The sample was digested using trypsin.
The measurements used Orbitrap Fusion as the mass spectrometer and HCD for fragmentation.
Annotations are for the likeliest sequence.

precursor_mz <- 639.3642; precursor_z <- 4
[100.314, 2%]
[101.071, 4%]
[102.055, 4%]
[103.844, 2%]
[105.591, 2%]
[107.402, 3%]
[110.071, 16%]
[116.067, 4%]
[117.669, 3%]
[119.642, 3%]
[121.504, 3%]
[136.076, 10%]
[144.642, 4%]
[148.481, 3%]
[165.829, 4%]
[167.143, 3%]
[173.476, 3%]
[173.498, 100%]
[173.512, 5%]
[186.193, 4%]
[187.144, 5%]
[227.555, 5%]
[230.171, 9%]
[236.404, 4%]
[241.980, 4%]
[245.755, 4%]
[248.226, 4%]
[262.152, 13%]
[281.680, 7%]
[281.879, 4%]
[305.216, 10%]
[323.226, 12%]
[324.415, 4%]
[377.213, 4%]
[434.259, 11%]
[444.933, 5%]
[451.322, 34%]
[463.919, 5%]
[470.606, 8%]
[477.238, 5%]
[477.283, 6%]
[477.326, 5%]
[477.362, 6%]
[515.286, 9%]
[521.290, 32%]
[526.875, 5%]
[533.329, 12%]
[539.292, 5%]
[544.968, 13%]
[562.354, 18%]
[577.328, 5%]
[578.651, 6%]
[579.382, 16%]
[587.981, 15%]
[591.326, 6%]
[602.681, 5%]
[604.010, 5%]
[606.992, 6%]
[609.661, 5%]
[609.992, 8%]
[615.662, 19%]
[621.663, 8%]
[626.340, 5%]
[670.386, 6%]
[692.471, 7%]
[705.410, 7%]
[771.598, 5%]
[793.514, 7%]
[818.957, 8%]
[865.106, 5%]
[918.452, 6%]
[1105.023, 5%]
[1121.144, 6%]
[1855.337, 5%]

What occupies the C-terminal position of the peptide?
K = lysine.

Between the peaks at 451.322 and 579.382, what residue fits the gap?
With a residue mass of 128.059, glutamine (Q) matches the gap of 128.060.

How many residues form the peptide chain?
14 residues long.

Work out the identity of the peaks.
y_1 +K(+304.21): 451.322
y_2 +Q: 579.382
y_3 +L: 692.471
y_4 +T: 793.514
b_1 +(+304.21)-E: 434.259
b_2 +V: 533.329
b_3 +H: 670.386
b_6+++ +TEK(+304.21): 444.933
b_8+++ +ND: 521.290
b_9+++ +A: 544.968
b_10+++ +E: 587.981
b_11+++ +T: 621.663
y_2-NH3: 562.354
y_2-NH3++: 281.680
b_4-H2O++: 377.213
Imm-Q: 101.071
Imm-E: 102.055
Imm-H: 110.071
intact tag: 305.216

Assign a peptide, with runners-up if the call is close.
(+304.21)-EVHTEK(+304.21)NDAETLQK(+304.21)
Reliability: 99%